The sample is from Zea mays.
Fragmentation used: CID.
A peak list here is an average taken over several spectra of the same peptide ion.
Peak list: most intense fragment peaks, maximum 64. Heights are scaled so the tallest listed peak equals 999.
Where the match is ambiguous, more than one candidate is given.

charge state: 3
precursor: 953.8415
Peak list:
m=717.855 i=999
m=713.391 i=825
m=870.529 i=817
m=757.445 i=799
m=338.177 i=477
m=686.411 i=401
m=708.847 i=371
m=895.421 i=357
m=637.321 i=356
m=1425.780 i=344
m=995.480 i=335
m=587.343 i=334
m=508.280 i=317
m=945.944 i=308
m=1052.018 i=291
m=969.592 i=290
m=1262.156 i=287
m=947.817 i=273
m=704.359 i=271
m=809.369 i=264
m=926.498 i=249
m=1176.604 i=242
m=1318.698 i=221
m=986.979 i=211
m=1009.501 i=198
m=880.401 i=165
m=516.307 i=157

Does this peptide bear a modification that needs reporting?
Nope.

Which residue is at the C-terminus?
Arginine [R].

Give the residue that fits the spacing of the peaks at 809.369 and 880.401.
Delta = 71.032; match: alanine (A) (residue mass 71.037).

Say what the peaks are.
338.18,b(3)+
508.28,b(5)+
516.31,y(4)+
587.34,y(5)+
637.32,b(6)+
686.41,y(6)+
708.85,b(14)-H2O++
713.39,y(13)++
717.86,b(14)++
757.45,y(7)+
809.37,b(8)+
870.53,y(8)+
880.40,b(9)+
895.42,b(17)++
926.50,y(17)++
945.94,b(18)++
947.82,parent-H2O+++
969.59,y(9)+
995.48,b(19)++
1052.02,b(20)++
1176.60,y(22)++
1425.78,y(13)+

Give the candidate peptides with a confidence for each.
1. SHLGLEGDAKPETVPEETVLAVADILR | secure